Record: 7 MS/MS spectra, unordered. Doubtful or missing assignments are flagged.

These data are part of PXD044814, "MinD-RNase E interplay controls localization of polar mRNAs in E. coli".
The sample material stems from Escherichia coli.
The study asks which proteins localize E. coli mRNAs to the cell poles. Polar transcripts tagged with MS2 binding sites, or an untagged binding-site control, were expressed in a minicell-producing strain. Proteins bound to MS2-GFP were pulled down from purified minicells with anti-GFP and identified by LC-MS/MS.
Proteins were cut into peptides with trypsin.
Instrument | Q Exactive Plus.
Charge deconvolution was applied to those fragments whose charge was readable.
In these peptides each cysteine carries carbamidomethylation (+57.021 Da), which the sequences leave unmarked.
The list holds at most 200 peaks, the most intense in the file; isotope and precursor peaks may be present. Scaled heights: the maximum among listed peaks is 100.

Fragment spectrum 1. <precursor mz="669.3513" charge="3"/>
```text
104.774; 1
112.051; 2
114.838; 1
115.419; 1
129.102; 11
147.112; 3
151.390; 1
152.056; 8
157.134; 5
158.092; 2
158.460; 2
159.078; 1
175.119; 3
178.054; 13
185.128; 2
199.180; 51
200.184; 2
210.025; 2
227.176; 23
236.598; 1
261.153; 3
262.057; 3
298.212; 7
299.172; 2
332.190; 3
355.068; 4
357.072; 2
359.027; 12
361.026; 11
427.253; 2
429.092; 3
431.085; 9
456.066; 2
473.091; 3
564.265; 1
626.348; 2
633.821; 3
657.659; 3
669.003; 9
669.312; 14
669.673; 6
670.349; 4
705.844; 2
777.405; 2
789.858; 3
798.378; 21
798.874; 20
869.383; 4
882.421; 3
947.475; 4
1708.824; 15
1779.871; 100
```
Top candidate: LIAINAENGKLCETFANK (90%)
PTMs: only the fixed ones
Error: +0.9 ppm
Order not fixed by the main ion series: N5-A6, E7-L11, C12-F15
Peak assignments:
129.102,y_1-H2O
147.112,y_1
157.134,internal IA-CO
185.128,internal IA
199.180,a_2
200.184,a_2+i
227.176,b_2
261.153,y_2
298.212,b_3
299.172,internal AIN
332.190,y_3
705.844,y_12²⁺
789.858,y_14-NH3²⁺
798.378,y_14²⁺
798.874,y_14²⁺+i
869.383,y_7
1708.824,y_15
1779.871,y_16

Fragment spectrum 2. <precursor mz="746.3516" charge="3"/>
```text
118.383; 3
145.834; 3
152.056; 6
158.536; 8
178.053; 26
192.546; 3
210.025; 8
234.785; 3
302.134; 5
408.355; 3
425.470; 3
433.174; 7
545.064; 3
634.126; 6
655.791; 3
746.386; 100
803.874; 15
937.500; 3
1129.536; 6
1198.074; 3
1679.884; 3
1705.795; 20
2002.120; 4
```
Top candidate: SDVMVVGFDGTPDGEKAVNDGK (60%)
Peak assignments:
302.134,b_3
433.174,b_4
803.874,y_16²⁺
1129.536,y_11
1705.795,b_17

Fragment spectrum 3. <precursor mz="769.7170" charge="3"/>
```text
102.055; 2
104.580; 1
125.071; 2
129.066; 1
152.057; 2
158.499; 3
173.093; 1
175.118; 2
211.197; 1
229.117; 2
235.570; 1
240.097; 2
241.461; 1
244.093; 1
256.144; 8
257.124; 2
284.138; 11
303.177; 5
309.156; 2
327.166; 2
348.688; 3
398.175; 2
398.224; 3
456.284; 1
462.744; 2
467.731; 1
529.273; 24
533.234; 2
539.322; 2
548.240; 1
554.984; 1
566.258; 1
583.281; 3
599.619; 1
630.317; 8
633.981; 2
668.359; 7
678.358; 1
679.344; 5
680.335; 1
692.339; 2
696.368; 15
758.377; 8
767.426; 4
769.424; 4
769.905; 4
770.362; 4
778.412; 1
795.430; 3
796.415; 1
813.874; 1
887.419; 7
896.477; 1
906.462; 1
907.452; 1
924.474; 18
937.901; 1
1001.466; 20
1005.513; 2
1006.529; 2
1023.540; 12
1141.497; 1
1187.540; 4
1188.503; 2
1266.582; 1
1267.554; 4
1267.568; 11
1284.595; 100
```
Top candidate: QQPTQLVEVPWNEQTPEQR (99%)
PTMs: none
Error: +0.0 ppm
Order not fixed by the main ion series: P3-Q5, P16-E17
Peak assignments:
102.055,immonium E
175.118,y_1
229.117,internal VE
240.097,b_2-NH3
244.093,internal NE
256.144,internal PW-CO
257.124,b_2
284.138,internal PW
303.177,y_2
309.156,internal QPT-H2O
327.166,internal QPT
529.273,y_4
566.258,b_5-NH3
583.281,b_5
630.317,y_5
668.359,internal PTQLVE
678.358,b_6-H2O
679.344,b_6-NH3
692.339,y_11²⁺
696.368,b_6
758.377,y_6
778.412,b_7-NH3
795.430,b_7
887.419,y_7
896.477,a_8
906.462,b_8-H2O
907.452,b_8-NH3
924.474,b_8
1001.466,y_8
1006.529,b_9-NH3
1023.540,b_9
1187.540,y_9
1266.582,y_10-H2O
1267.568,y_10-NH3
1284.595,y_10

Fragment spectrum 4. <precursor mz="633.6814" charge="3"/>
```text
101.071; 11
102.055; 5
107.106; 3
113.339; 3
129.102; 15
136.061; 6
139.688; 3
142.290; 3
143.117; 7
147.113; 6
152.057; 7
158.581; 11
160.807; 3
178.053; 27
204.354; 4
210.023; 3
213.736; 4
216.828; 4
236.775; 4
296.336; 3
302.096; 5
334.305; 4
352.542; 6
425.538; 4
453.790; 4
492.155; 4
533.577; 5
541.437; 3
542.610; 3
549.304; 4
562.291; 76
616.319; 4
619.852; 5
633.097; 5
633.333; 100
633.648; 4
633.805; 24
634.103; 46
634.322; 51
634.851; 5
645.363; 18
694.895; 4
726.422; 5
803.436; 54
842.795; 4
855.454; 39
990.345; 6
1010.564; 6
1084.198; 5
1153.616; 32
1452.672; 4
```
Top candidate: AGEGAKVIELQGIAGTSAAR (90%)
PTMs: none
Error: +0.1 ppm
Order not fixed by the main ion series: A1-E9, L10-Q11, I13-A14, G15-R20
Peak assignments:
101.071,a_2
102.055,immonium E
562.291,y_6
803.436,y_9
855.454,b_9
1153.616,b_12

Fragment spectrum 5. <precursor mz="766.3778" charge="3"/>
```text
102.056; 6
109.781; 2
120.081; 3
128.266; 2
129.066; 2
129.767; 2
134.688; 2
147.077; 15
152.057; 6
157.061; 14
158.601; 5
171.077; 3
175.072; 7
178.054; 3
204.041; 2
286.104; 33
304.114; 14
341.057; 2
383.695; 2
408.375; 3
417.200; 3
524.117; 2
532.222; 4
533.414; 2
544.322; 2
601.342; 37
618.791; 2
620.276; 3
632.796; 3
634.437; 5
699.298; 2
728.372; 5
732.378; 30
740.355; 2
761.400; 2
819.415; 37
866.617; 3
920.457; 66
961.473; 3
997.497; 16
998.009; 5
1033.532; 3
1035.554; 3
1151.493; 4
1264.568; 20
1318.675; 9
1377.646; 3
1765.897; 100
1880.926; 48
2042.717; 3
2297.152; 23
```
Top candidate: SSELDPVNHGDLITSMGQLQR (99%)
PTMs: none
Error: -0.1 ppm
Order not fixed by the main ion series: P6-N8, G10-D11, Q18-R21
Peak assignments:
102.056,immonium E
147.077,a_2
157.061,b_2-H2O
175.072,b_2
286.104,b_3-H2O
304.114,b_3
417.200,b_4
532.222,b_5
544.322,y_4
601.342,y_5
620.276,internal PVNHGD
632.796,b_12²⁺
728.372,y_13²⁺
732.378,y_6
819.415,y_7
920.457,y_8
997.497,y_18²⁺
1033.532,y_9
1151.493,b_11
1264.568,b_12
1318.675,y_12
1377.646,b_13
1765.897,y_16
1880.926,y_17

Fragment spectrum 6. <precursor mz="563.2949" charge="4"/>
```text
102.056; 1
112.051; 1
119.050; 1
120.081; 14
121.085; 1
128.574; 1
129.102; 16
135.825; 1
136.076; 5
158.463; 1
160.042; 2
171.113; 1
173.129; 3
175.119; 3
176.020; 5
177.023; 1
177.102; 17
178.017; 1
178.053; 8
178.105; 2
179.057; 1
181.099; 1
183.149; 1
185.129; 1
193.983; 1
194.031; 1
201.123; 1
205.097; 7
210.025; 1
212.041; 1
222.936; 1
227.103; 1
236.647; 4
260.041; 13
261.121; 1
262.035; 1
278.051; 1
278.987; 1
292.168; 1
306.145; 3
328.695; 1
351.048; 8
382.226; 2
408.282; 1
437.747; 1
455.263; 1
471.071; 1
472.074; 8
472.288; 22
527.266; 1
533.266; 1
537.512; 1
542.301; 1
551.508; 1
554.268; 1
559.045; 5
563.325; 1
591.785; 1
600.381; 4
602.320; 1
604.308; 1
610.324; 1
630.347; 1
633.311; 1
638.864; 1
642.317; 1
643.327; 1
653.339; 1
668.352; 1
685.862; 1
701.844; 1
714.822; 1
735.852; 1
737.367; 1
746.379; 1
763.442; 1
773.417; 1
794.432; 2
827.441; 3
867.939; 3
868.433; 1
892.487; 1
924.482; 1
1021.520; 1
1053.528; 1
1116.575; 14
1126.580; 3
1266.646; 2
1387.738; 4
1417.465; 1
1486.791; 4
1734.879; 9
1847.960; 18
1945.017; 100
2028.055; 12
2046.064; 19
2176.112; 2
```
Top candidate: GFTPLFRPDTPEEYKPTVR (99%)
PTMs: none
Error: +1.1 ppm
Order not fixed by the main ion series: G1-F2, F6-D9, T10-E12, P16-V18
Peak assignments:
102.056,immonium E
120.081,immonium F
121.085,immonium F+i
136.076,immonium Y
173.129,internal TV-CO
175.119,y_1
177.102,a_2
178.105,a_2+i
201.123,internal TV
205.097,b_2
227.103,internal PE
236.647,y_4²⁺
292.168,internal YK
306.145,b_3
382.226,y_6²⁺
437.747,y_7-H2O²⁺
455.263,y_4-NH3
472.288,y_4
600.381,y_5
610.324,y_10²⁺
735.852,b_13-NH3²⁺
763.442,y_6
867.939,y_14²⁺
868.433,y_14²⁺+i
892.487,y_7
924.482,y_15²⁺
1734.879,y_14
1847.960,y_15
1945.017,y_16
2028.055,y_17-H2O
2046.064,y_17
2176.112,y_18-NH3

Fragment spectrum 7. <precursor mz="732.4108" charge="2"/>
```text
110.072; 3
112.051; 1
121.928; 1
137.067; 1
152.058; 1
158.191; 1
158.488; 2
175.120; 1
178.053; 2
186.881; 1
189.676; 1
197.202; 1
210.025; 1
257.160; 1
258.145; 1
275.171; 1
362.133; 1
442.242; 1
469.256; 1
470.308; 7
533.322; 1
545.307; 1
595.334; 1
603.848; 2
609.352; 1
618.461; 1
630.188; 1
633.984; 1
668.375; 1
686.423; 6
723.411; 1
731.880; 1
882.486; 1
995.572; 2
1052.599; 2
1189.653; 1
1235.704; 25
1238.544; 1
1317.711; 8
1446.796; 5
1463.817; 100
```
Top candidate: LDGRPVMIIGHQK (99%)
PTMs: none
Error: -0.6 ppm
Order not fixed by the main ion series: L1-D2, G3-R4, P5-I8
Peak assignments:
110.072,immonium H
257.160,y_2-H2O
258.145,a_3
275.171,y_2
442.242,b_4
469.256,y_4
595.334,b_11²⁺
723.411,p-H2O²⁺
882.486,b_8
995.572,b_9
1052.599,b_10
1189.653,b_11
1235.704,y_11
1317.711,b_12
1463.817,p